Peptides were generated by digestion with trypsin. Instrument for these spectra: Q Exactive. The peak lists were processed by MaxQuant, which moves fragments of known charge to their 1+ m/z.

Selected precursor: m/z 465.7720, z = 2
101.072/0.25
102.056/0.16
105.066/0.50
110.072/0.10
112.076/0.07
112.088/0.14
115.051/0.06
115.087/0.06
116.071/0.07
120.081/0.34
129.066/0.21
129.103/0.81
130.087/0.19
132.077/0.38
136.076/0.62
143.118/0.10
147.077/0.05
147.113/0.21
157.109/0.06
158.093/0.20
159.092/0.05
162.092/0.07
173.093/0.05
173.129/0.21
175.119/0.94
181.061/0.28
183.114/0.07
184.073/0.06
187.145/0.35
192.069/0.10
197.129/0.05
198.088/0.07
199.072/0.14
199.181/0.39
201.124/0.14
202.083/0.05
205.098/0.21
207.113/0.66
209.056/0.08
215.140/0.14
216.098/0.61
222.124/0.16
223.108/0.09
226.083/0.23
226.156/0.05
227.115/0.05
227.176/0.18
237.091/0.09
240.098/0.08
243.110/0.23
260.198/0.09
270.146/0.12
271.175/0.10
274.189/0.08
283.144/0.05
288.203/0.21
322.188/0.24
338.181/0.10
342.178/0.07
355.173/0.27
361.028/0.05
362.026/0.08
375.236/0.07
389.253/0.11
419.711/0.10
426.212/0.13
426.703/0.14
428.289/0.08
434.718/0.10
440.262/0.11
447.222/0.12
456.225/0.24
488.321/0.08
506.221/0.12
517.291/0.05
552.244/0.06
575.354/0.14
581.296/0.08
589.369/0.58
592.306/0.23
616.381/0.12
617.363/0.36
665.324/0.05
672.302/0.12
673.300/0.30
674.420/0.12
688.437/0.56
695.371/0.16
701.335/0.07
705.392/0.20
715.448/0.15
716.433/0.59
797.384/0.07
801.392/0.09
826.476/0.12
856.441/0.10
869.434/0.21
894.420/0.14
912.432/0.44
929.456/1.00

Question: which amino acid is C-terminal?
Arginine (R)

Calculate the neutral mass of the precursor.
The calculation (m/z − 1.00728) × 2 returns 929.529 Da.

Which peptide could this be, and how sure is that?
QNISVTLR
P(correct): 99%
Competing matches: none in contention

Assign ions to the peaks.
101.07 a1, 112.09 R-NH3 immonium, 157.11 y1-H2O, 158.09 y1-NH3, 175.12 y1, 226.08 b2-NH3, 243.11 b2, 271.18 y2-NH3, 288.20 y2, 338.18 b3-H2O, 389.25 y3, 488.32 y4, 575.35 y5, 688.44 y6

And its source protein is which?
CUB domain-containing protein 1 (CDCP1, Q9H5V8), residues 511 to 518.

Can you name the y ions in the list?
y1, y2, y3, y4, y5 and y6.